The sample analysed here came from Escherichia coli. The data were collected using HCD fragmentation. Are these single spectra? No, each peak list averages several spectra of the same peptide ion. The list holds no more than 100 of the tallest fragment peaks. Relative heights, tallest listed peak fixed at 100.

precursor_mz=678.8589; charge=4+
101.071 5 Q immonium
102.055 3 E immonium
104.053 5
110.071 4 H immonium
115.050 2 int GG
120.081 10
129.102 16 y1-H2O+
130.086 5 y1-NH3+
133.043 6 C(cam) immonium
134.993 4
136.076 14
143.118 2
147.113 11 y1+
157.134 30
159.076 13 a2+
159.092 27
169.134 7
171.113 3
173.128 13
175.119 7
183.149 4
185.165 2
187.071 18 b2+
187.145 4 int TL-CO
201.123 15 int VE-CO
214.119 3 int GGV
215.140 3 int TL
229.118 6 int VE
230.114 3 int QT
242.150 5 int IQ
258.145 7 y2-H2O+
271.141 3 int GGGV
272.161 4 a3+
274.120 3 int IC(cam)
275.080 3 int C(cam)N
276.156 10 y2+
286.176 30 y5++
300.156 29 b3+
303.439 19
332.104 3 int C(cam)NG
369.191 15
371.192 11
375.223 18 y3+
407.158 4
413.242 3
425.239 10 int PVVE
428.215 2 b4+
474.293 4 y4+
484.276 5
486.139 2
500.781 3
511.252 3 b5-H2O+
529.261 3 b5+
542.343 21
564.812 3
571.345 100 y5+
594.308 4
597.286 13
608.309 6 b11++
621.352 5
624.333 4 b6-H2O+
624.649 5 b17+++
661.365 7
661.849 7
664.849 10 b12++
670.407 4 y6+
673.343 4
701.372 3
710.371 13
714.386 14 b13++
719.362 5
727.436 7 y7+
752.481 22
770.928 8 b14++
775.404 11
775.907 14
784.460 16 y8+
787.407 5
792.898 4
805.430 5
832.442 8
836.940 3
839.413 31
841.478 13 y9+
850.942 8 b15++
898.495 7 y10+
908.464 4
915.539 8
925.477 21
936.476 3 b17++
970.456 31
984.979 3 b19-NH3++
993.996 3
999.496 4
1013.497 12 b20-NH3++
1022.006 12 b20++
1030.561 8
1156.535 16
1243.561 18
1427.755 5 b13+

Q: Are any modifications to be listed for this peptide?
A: Yes, the following: carbamidomethylation on C15.

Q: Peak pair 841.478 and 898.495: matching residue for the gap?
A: The spacing of 57.017 matches glycine (G), whose residue mass is 57.021.

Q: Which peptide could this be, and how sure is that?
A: DAIQTLIAHDHLVIC(cam)NGGGGVPVVEK
Match confidence: almost certain, 99%
Other contenders: none in contention

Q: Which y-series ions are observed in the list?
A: y1, y2, y3, y4, y5, y6, y7, y8, y9 and y10.

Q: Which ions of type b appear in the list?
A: b2, b3, b4, b5, b11, b12, b13, b14, b15, b17 and b20.